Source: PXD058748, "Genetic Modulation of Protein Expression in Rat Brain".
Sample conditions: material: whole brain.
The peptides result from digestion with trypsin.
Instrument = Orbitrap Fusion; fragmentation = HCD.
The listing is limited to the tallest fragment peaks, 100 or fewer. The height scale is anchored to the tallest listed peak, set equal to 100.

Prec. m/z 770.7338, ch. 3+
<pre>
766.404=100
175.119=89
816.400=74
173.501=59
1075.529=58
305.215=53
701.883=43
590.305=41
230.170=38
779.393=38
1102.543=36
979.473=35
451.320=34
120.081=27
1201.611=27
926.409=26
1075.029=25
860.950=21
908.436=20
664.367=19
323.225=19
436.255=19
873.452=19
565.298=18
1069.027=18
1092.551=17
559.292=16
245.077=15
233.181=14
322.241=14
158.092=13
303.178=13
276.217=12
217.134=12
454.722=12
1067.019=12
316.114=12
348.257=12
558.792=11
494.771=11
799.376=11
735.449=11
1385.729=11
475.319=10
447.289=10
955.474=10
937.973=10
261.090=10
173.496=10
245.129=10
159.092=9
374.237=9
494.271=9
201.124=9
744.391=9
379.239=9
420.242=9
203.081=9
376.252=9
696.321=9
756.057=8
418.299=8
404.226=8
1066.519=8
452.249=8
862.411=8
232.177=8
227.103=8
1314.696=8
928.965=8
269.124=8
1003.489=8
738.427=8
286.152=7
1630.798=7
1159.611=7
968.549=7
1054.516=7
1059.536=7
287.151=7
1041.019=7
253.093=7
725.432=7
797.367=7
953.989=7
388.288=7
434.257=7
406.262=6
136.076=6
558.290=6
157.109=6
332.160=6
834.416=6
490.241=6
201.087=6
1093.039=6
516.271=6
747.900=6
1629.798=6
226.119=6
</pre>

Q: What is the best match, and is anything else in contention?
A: [+304.2071]-MEVDEALVFRPEWTQR (confidence 0.99)

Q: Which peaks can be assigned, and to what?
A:
175.12,y1
303.18,y2
404.23,y3
590.31,y4
816.40,y6
701.88,y11(2+)
766.40,y12(2+)
873.45,y14(2+)
937.97,y15(2+)
436.26,b1
565.30,b2
664.37,b3
779.39,b4
908.44,b5
979.47,b6
1092.55,b7
747.90,b10(2+)
860.95,b12(2+)
953.99,b13(2+)
157.11,y1-H2O
158.09,y1-NH3
286.15,y2-NH3
799.38,y6-NH3
955.47,y7-NH3
1102.54,y8-NH3
1201.61,y9-NH3
1314.70,y10-NH3
1385.73,y11-NH3
1629.80,y13-NH3
928.97,y15-H2O(2+)
1059.54,b15-H2O(2+)
201.09,EA internal
227.10,PE internal
245.08,DE internal
316.11,DEA internal
120.08,immonium F
159.09,immonium W
305.22,whole tag
1630.80,y13-NH3 iso1

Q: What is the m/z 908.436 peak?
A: At m/z 908.436: b5, corresponding to the first 5 residues (MEVDE), charge 1+.

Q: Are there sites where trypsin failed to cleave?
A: No, none.

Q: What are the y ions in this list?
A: y1, y2, y3, y4, y6, y11, y12, y14 and y15.